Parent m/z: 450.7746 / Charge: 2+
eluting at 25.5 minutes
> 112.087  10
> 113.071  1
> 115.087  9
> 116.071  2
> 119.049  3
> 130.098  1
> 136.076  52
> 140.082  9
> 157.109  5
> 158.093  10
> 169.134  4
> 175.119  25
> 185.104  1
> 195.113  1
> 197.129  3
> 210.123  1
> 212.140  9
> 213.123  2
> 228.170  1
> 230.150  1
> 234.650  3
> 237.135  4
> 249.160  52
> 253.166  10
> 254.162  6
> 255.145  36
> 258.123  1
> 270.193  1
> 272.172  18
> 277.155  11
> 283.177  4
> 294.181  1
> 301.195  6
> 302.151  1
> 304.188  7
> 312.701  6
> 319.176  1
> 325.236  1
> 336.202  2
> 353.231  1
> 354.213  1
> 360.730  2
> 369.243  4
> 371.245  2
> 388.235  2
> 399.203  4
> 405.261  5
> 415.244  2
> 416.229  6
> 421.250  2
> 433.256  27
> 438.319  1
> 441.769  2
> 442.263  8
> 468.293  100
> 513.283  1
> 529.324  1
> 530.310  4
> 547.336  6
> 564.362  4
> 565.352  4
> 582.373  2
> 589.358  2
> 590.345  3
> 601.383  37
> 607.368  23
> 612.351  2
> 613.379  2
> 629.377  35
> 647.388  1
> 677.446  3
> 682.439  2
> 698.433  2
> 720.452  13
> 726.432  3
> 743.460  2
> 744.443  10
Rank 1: YLRPVPR
Confidence: 99%
Mods: none; Molecular formula: C42H69N13O9; Precursor neutral mass: 899.535 Da; Order not fixed by the main ion series: none
Matched peaks: imm. R-NH3 112.087, imm. Y 136.076, y1-H2O 157.109, y1-NH3 158.093, internal PV-CO 169.134, y1 175.119, internal PV 197.129, y4 2+ 234.650, a2 249.160, y2-H2O 254.162, y2-NH3 255.145, internal LR 270.193, y2 272.172, b2 277.155, internal PVP 294.181, y5-NH3 2+ 304.188, y5 2+ 312.701, y3-H2O 353.231, y3-NH3 354.213, y6-NH3 2+ 360.730, y6 2+ 369.243, a3 405.261, b3-H2O 415.244, b3-NH3 416.229, b3 433.256, parent-H2O 2+ 441.769, parent-NH3 2+ 442.263, y4 468.293, b4-NH3 513.283, b4 530.310, a5 601.383, y5-NH3 607.368, b5-NH3 612.351, b5 629.377, a6 698.433, y6-NH3 720.452, b6 726.432

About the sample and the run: Biological source: Homo sapiens. Fragmentation used: HCD.